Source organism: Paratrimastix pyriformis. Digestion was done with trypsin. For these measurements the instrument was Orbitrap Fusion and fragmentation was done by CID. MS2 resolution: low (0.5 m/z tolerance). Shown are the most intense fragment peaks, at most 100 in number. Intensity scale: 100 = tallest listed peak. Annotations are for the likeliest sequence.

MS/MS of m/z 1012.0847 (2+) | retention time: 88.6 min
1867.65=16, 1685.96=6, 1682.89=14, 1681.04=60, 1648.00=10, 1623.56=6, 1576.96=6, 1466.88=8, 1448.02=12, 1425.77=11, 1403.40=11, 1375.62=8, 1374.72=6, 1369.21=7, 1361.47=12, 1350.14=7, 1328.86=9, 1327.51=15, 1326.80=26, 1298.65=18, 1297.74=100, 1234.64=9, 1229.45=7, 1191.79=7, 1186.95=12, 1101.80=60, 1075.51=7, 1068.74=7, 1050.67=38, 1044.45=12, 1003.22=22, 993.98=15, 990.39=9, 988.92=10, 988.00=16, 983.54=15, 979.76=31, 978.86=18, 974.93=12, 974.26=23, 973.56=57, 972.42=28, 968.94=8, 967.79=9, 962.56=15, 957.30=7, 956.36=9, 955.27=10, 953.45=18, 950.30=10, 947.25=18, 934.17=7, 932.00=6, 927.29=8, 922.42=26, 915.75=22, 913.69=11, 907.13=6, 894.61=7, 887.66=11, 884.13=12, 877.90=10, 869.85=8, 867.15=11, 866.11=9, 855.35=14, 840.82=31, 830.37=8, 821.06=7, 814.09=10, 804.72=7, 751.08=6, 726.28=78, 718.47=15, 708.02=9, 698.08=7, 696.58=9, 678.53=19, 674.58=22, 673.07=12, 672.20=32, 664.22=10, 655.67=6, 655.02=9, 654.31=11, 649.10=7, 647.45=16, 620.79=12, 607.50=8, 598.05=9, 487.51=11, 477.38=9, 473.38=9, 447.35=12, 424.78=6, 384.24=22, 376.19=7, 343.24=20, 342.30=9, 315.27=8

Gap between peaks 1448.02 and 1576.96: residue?
The step is 128.94; glutamate (E) has residue mass 129.04 and matches it.

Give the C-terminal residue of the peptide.
Lysine (K).

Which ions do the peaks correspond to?
376.19 is y1 | 447.35 is y2 | 647.45 is y4 | 718.47 is y5 | 973.56 is y8 | 1044.45 is y9 | 1101.80 is y10 | 1297.74 is y12 | 1425.77 is y14 | 1681.04 is y17 | 840.82 is y17^2 | 343.24 is b1 | 726.28 is b6 | 922.42 is b8 | 979.76 is b9 | 1050.67 is b10 | 1448.02 is b15 | 1576.96 is b16 | 1648.00 is b17 | 315.27 is a1 | 894.61 is a8 | 1003.22 is prec-18^2 | 1298.65 is y12 13C

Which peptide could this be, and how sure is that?
[+229.1629]-LPASGAPVGAPASAAEAK[+229.1629] [99%]

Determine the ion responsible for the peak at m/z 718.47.
The peak at m/z 718.47 is y5: the last 5 residues (AAEAK), charge 1+.

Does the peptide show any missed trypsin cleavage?
Missed sites: 0.

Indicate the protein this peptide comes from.
26S proteasome non-ATPase regulatory subunit 6 (PAPYR_412, A0ABQ8UVM7), residues 194 to 211.

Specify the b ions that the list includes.
b1, b6, b8, b9, b10, b15, b16 and b17.